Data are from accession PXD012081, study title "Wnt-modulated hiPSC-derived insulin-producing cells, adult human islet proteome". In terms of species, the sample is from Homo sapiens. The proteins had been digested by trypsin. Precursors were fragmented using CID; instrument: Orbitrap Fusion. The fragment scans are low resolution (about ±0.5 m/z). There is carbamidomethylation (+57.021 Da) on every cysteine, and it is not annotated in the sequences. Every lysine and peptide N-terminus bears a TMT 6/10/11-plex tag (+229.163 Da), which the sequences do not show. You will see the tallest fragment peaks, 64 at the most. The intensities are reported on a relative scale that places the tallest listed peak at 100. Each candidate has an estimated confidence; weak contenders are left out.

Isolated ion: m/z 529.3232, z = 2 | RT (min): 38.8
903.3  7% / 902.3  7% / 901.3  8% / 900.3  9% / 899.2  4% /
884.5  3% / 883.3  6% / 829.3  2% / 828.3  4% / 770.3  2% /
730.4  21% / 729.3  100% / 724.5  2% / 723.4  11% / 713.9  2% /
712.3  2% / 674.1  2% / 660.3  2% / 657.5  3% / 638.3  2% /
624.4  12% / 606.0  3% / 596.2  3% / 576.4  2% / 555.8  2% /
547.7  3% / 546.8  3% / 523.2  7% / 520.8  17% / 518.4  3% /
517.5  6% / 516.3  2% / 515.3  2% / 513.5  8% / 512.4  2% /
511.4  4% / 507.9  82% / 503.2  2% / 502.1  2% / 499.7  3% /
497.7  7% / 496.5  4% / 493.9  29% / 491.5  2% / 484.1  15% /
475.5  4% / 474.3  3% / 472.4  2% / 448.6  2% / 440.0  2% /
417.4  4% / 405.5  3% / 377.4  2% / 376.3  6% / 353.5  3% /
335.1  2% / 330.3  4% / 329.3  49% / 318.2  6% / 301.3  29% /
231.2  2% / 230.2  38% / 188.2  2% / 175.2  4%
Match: VPVVVCR (80%)
Precursor neutral mass: 1056.632 Da
Fragment assignments: y1 = 175.2, a1 = 301.3, y2-NH3 = 318.2, b1 = 329.3, y2 = 335.1, b4 = 624.4, y6-NH3 = 712.3, b5 = 723.4, b5 isotope = 724.5, y6 = 729.3, y6 isotope = 730.4